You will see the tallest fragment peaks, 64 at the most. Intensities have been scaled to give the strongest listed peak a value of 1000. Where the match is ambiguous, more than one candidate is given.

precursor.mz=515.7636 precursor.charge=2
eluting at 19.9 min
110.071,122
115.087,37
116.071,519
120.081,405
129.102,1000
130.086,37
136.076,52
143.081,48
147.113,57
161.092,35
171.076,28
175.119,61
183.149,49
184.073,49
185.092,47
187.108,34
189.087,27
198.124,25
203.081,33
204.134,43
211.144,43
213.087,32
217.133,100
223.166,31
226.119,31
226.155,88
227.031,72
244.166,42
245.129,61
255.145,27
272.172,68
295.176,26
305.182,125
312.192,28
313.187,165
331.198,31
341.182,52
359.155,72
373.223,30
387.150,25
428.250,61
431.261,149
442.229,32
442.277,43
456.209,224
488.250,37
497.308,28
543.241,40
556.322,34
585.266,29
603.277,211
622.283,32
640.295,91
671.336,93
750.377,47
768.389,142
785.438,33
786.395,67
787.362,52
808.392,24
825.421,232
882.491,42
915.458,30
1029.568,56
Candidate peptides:
  FPKDDPSKP (confidence 99%)
Modified residues: none; Formula: C47H71N11O15; Calculated monoisotopic mass: 1029.5131 Da; Error: -0.4 ppm; Backbone bonds with an ion: 8 of 8; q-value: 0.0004; Protein: Large ribosomal subunit protein uL3 (RPL3, P39023); Protein positions: 32-40; Neutral mass: 1029.513 Da; Residues whose order the peaks leave open: none
Peak annotations:
- 116.071: y1
- 120.081: immonium F
- 456.209: internal PKDD
- 603.277: b5
- 313.187: y3-H2O
- 768.389: y7-H2O
- 217.133: a2
- 640.295: y6-H2O
- 226.155: y2-H2O
- 359.155: internal KDD
- 786.395: y7
- 245.129: b2
- 428.250: y4
- 341.182: internal PKD
- 787.362: b7
- 244.166: y2
- 488.250: b4
- 442.229: y8 2+
- 331.198: y3
- 915.458: b8
- 373.223: b3
- 585.266: b5-H2O

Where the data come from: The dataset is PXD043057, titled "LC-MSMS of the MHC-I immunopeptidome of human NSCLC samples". The origin of the sample is Homo sapiens. The sample: material: lung tumor tissue; clinical group: non-small cell lung carcinoma; extract: MHC class I immunoprecipitation (W6/32), eluted peptides. The samples were not digested with a protease. Instrument = orbitrap.